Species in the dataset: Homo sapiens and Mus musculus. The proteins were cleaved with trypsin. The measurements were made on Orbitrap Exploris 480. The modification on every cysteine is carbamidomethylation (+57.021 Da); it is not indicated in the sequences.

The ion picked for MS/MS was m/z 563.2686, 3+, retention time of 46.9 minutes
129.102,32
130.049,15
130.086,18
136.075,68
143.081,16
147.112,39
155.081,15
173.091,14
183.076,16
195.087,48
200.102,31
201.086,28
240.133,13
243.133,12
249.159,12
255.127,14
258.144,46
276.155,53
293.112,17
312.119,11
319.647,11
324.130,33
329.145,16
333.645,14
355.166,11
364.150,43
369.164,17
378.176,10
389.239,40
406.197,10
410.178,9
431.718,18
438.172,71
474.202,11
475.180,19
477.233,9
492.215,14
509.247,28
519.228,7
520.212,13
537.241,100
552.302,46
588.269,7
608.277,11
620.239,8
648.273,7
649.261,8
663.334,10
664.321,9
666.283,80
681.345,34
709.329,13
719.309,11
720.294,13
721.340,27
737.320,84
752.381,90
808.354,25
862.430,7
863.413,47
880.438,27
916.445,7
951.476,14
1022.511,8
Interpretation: GHENVEAAQAEYIEK
Conf.: almost certain
Modified residues: none
Error: -0.6 ppm
Taxon: Homo sapiens
Residues the ladder does not order: G1-H2
Fragment ions: 129.102 [y1-H2O], 130.086 [y1-NH3], 136.075 [imm(Y)], 143.081 [internal AA], 147.112 [y1], 173.091 [internal EA-CO], 183.076 [internal EA-H2O], 195.087 [b2], 200.102 [internal AQ], 201.086 [internal EA], 243.133 [internal IE], 258.144 [y2-H2O], 276.155 [y2], 293.112 [internal EY], 324.130 [b3], 329.145 [internal QAE], 333.645 [b6^2], 364.150 [internal AEY], 369.164 [b7^2], 389.239 [y3], 406.197 [internal EYI], 410.178 [a4], 431.718 [y7-H2O^2], 438.172 [b4], 477.233 [internal AEYI], 509.247 [a5], 519.228 [b5-H2O], 520.212 [b5-NH3], 537.241 [b5], 552.302 [y4], 648.273 [b6-H2O], 649.261 [b6-NH3], 663.334 [y5-H2O], 664.321 [y5-NH3], 666.283 [b6], 681.345 [y5], 709.329 [a7], 719.309 [b7-H2O], 720.294 [b7-NH3], 737.320 [b7], 752.381 [y6], 808.354 [b8], 862.430 [y7-H2O], 863.413 [y7-NH3], 880.438 [y7], 951.476 [y8], 1022.511 [y9]